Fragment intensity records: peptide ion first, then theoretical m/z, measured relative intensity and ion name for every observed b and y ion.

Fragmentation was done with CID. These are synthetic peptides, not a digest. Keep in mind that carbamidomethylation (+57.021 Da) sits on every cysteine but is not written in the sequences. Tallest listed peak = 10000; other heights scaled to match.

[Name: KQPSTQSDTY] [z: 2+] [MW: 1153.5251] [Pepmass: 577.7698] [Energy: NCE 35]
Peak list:
x=182.081 y=1385 <y1>
x=257.161 y=2152 <b2>
x=271.650 y=3 <b5^2>
x=283.129 y=2194 <y2>
x=335.680 y=25 <b6^2>
x=354.214 y=165 <b3>
x=379.196 y=81 <b7^2>
x=398.156 y=327 <y3>
x=436.709 y=247 <b8^2>
x=441.246 y=969 <b4>
x=485.188 y=1069 <y4>
x=487.233 y=8066 <b9^2>
x=542.293 y=1075 <b5>
x=613.246 y=889 <y5>
x=670.352 y=2542 <b6>
x=714.294 y=972 <y6>
x=757.384 y=1118 <b7>
x=801.326 y=262 <y7>
x=872.411 y=3486 <b8>
x=898.379 y=10000 <y8>
x=973.458 y=5303 <b9>
x=1026.438 y=42 <y9>
END

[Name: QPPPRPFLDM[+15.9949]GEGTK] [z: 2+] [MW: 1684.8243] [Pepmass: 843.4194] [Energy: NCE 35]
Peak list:
x=248.160 y=86 <y2>
x=305.182 y=1112 <y3>
x=323.171 y=254 <b3>
x=377.158 y=296 <y7^2>
x=420.224 y=153 <b4>
x=433.700 y=97 <y8^2>
x=434.225 y=231 <y4>
x=467.269 y=253 <b8^2>
x=491.246 y=441 <y5>
x=507.234 y=100 <y9^2>
x=576.325 y=561 <b5>
x=598.300 y=422 <b10^2>
x=626.811 y=778 <b11^2>
x=638.281 y=10000 <y6>
x=673.378 y=500 <b6>
x=682.337 y=506 <y12^2>
x=691.332 y=245 <b12^2>
x=719.843 y=395 <b13^2>
x=730.864 y=8462 <y13^2>
x=753.308 y=1104 <y7>
x=770.367 y=3450 <b14^2>
x=779.390 y=2690 <y14^2>
x=820.446 y=1676 <b7>
x=866.392 y=305 <y8>
x=933.531 y=314 <b8>
x=1013.461 y=147 <y9>
x=1048.557 y=4421 <b9>
x=1110.514 y=556 <y10>
x=1195.593 y=104 <b10>
x=1252.614 y=31 <b11>
x=1266.615 y=35 <y11>
x=1363.667 y=341 <y12>
x=1381.657 y=543 <b12>
x=1438.678 y=25 <b13>
x=1460.720 y=950 <y13>
x=1539.726 y=220 <b14>
x=1557.773 y=43 <y14>
END

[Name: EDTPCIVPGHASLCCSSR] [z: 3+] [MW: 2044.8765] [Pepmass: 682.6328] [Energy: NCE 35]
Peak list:
x=245.077 y=89 <b2>
x=255.110 y=18 <y4^2>
x=262.151 y=50 <y2>
x=335.126 y=37 <y5^2>
x=346.124 y=287 <b3>
x=349.183 y=50 <y3>
x=435.184 y=17 <y7^2>
x=443.177 y=106 <b4>
x=509.214 y=121 <y4>
x=539.232 y=208 <y9^2>
x=567.743 y=10000 <y10^2>
x=589.269 y=392 <b11^2>
x=603.208 y=107 <b5>
x=616.269 y=7891 <y11^2>
x=632.785 y=125 <b12^2>
x=665.803 y=5889 <y12^2>
x=669.244 y=365 <y5>
x=689.327 y=26 <b13^2>
x=716.292 y=226 <b6>
x=722.345 y=981 <y13^2>
x=769.342 y=184 <b14^2>
x=782.328 y=143 <y6>
x=802.361 y=532 <y14^2>
x=815.360 y=718 <b7>
x=849.358 y=13 <b15^2>
x=850.887 y=5142 <y15^2>
x=869.360 y=120 <y7>
x=901.411 y=816 <y16^2>
x=912.413 y=13 <b8>
x=936.390 y=69 <b17^2>
x=940.398 y=90 <y8>
x=958.924 y=142 <y17^2>
x=969.435 y=42 <b9>
x=1077.456 y=24 <y9>
x=1106.494 y=21 <b10>
x=1134.478 y=5 <y10>
x=1177.531 y=54 <b11>
x=1231.531 y=44 <y11>
x=1330.599 y=11 <y12>
END

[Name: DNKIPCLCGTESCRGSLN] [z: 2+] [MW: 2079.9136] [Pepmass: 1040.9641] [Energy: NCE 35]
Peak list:
x=333.177 y=29 <y3>
x=358.172 y=519 <b3>
x=390.198 y=41 <y4>
x=471.256 y=3508 <b4>
x=512.230 y=73 <y9^2>
x=546.299 y=221 <y5>
x=568.309 y=44 <b5>
x=580.265 y=30 <b10^2>
x=677.298 y=44 <y12^2>
x=688.303 y=87 <b12^2>
x=706.330 y=237 <y6>
x=728.340 y=198 <b6>
x=757.313 y=164 <y13^2>
x=768.318 y=65 <b13^2>
x=793.362 y=898 <y7>
x=805.840 y=1058 <y14^2>
x=841.424 y=569 <b7>
x=846.369 y=372 <b14^2>
x=862.382 y=663 <y15^2>
x=874.879 y=172 <b15^2>
x=918.395 y=958 <b16^2>
x=922.405 y=366 <y8>
x=926.429 y=1547 <y16^2>
x=974.937 y=5020 <b17^2>
x=983.451 y=8418 <y17^2>
x=1001.454 y=454 <b8>
x=1023.452 y=4072 <y9>
x=1058.476 y=41 <b9>
x=1080.474 y=569 <y10>
x=1159.523 y=152 <b10>
x=1240.505 y=861 <y11>
x=1288.566 y=393 <b11>
x=1353.589 y=281 <y12>
x=1375.598 y=67 <b12>
x=1513.619 y=208 <y13>
x=1535.629 y=127 <b13>
x=1610.672 y=10000 <y14>
x=1691.730 y=26 <b14>
x=1723.756 y=583 <y15>
x=1835.783 y=14 <b16>
END

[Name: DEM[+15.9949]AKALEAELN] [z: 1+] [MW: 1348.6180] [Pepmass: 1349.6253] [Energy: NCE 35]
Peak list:
x=392.112 y=231 <b3>
x=446.225 y=67 <y4>
x=463.149 y=537 <b4>
x=575.267 y=28 <y5>
x=591.244 y=572 <b5>
x=662.281 y=1162 <b6>
x=688.351 y=137 <y6>
x=759.388 y=154 <y7>
x=775.365 y=2111 <b7>
x=887.483 y=590 <y8>
x=904.408 y=2893 <b8>
x=958.520 y=471 <y9>
x=975.445 y=2272 <b9>
x=1104.488 y=4080 <b10>
x=1105.556 y=921 <y10>
x=1217.572 y=10000 <b11>
x=1234.598 y=1960 <y11>
END

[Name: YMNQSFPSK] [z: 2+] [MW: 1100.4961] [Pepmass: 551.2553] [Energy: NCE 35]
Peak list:
x=234.145 y=330 <y2>
x=283.153 y=30 <y5^2>
x=295.111 y=1848 <b2>
x=331.198 y=4827 <y3>
x=347.182 y=73 <y6^2>
x=404.203 y=540 <y7^2>
x=409.154 y=514 <b3>
x=469.724 y=430 <y8^2>
x=478.266 y=2012 <y4>
x=537.213 y=882 <b4>
x=565.298 y=2080 <y5>
x=624.245 y=821 <b5>
x=693.357 y=1066 <y6>
x=771.313 y=1853 <b6>
x=807.400 y=10000 <y7>
x=868.366 y=239 <b7>
x=938.440 y=764 <y8>
x=955.398 y=246 <b8>
END

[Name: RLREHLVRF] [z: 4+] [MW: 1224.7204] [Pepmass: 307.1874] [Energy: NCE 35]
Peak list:
x=142.769 y=24 <b3^3>
x=166.086 y=135 <y1>
x=185.784 y=76 <b4^3>
x=211.132 y=128 <y3^2>
x=224.471 y=51 <y5^3>
x=231.470 y=1240 <b5^3>
x=267.485 y=2010 <y6^3>
x=267.674 y=2010 <y4^2>
x=269.165 y=221 <b6^3>
x=270.192 y=7290 <b2>
x=278.172 y=1444 <b4^2>
x=302.187 y=31 <b7^3>
x=319.519 y=26 <y7^3>
x=322.187 y=1693 <y2>
x=336.203 y=62 <y5^2>
x=346.701 y=10000 <b5^2>
x=354.221 y=380 <b8^3>
x=357.214 y=45 <y8^3>
x=403.243 y=895 <b6^2>
x=421.256 y=3430 <y3>
x=426.294 y=100 <b3>
x=452.777 y=68 <b7^2>
x=478.775 y=20 <y7^2>
x=530.828 y=7 <b8^2>
x=534.340 y=753 <y4>
x=535.317 y=258 <y8^2>
x=555.336 y=52 <b4>
END